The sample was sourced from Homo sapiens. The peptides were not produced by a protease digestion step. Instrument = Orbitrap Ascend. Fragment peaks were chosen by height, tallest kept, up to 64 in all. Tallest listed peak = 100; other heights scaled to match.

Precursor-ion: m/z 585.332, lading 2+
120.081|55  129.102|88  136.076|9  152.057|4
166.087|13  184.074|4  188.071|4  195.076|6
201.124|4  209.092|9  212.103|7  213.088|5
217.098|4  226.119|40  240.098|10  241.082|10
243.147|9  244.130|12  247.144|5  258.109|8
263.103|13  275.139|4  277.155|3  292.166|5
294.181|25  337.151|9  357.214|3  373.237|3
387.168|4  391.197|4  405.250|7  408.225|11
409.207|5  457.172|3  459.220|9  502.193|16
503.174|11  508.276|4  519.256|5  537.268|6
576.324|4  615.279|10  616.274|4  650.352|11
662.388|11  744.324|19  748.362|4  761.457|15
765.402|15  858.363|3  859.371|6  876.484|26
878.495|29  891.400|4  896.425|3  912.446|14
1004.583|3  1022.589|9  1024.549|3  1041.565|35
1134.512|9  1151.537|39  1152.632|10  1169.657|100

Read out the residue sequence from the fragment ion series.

Precursor m/z 585.332, charge 2+, neutral mass 1168.649 Da.

y series | from C-terminus | start H2O + H+ (19.018):
y1 166.087: +147.069 = F
y2 294.181: +128.094 = K
y3 409.207: +115.026 = D
y4 508.276: +99.069 = V
y 878.495: +370.219 = an unread stretch
y 1041.565: +163.070 = Y
MH+ exceeds the last y ion by 128.09, corresponding to K

b series read N-terminus first; origin at a proton (1.007):
b2 292.166: +291.159 = a gap (could be K + Y, in either order)
b3 405.250: +113.084 = L/I
b 662.388: +257.138 = a gap (could be E + K, or R + T, in either order)
b 761.457: +99.069 = V
b 876.484: +115.027 = D
b 1004.583: +128.099 = K
Step from the last b ion to MH+ less water: 147.06 = F

Putting the steps together: KYL<257.138>VDKF. This is not a full sequence. Leu and Ile weigh the same, so both are written L.

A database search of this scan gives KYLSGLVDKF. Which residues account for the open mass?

- SGL: calculated 257.138, observed 257.138
Total: 1168.649 Da calculated, 1168.649 Da from the precursor.

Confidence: firm
Peak identities: 1169.657 is p | 120.081 is imm(F) | 1041.565 is y9 | 878.495 is y8 | 876.484 is b8 | 294.181 is y2 | 761.457 is b7 | 166.087 is y1 | 662.388 is b6 | 136.076 is imm(Y) | 405.250 is b3 | 292.166 is b2 | 409.207 is y3 | 275.139 is b2-17 | 576.324 is p-18^2+ | 508.276 is y4 | 391.197 is y3-18 | 357.214 is internal SGLV | 1004.583 is b9 | 277.155 is y2-17
Probably co-isolated: QEFDLENKF/2 at m/z 585.28, with 258.109 is b2 | 408.225 is y3 | 537.268 is y4 | 650.352 is y5 | 912.446 is y7